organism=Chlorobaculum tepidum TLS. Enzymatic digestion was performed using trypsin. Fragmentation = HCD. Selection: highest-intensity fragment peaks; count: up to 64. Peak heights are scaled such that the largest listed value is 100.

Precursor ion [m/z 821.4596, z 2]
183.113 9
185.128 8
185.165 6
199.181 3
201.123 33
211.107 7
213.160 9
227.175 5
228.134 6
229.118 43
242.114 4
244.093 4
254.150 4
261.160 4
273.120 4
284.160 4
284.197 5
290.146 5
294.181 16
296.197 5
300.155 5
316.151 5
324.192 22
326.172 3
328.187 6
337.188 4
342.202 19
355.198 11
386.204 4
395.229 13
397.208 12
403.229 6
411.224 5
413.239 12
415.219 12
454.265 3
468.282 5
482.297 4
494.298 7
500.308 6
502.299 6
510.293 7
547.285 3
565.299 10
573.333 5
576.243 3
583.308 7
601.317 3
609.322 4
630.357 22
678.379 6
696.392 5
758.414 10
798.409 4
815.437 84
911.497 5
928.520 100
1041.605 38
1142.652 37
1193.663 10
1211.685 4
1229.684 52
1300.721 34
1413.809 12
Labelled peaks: internal LA = 185.128, internal VL-CO = 185.165, internal II-CO = 199.181, a2 = 201.123, b2-H2O = 211.107, internal VL = 213.160, internal II = 227.175, internal GAV = 228.134, b2 = 229.118, y2-NH3 = 273.120, internal VLA = 284.197, y2 = 290.146, b3-H2O = 324.192, internal VID = 328.187, b3 = 342.202, y3-NH3 = 386.204, b4-H2O = 395.229, y3 = 403.229, b4 = 413.239, y4 = 502.299, y5 = 573.333, b6-H2O = 583.308, b6 = 601.317, y6 = 630.357, b7-H2O = 696.392, y7 = 758.414, y8-NH3 = 798.409, y8 = 815.437, y9-NH3 = 911.497, y9 = 928.520, y10 = 1041.605, y11 = 1142.652, y12 = 1229.684, y13 = 1300.721, y14 = 1413.809
Assignment: EVLASTIIGQGAVIDR
P(correct): 99%
Also possible: n/a
Elemental formula: C71H124N20O24; Calculated mass: 1640.9097 Da; Precursor error: -3.1 ppm; Cleavages seen: 13 of 15; Protein: Magnesium chelatase, subunit I, putative (CT0063, Q8KGA5); Residues: 26-41; Neutral mass: 1640.905 Da